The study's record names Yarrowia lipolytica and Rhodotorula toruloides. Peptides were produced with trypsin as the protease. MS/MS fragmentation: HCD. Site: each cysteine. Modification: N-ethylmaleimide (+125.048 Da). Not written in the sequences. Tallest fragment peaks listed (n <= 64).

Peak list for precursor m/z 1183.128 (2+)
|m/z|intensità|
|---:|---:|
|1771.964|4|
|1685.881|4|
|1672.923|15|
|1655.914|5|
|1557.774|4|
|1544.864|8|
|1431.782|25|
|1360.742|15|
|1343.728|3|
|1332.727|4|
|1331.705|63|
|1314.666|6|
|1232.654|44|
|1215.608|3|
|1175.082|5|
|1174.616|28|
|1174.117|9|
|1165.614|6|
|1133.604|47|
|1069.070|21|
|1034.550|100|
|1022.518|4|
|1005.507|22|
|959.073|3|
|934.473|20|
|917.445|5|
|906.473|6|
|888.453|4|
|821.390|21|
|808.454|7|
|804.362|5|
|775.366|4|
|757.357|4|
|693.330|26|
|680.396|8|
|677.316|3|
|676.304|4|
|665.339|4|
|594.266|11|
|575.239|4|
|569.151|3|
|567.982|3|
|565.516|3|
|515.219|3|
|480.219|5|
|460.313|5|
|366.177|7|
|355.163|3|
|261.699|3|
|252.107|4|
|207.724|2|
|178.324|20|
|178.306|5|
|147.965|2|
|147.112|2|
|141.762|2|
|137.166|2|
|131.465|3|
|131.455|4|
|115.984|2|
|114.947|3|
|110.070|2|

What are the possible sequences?
LDHNNVQLAQVVPEQGYSILK (confident)

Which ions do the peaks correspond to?
110.070	immonium H
147.112	y1
252.107	int HN
355.163	int PEQ
366.177	b3
460.313	y4
480.219	b4
594.266	b5
665.339	a6
676.304	b6-NH3
680.396	y6
693.330	b6
804.362	b7-NH3
808.454	y7
821.390	b7
906.473	a8
917.445	b8-NH3
934.473	b8
1005.507	b9
1034.550	y9
1069.070	y19++
1133.604	y10
1174.117	precursor-H2O++
1174.616	precursor-NH3++
1215.608	b11-NH3
1314.666	b12-NH3
1331.705	b12
1343.728	y12-NH3
1360.742	y12
1431.782	y13
1544.864	y14
1655.914	y15-NH3
1672.923	y15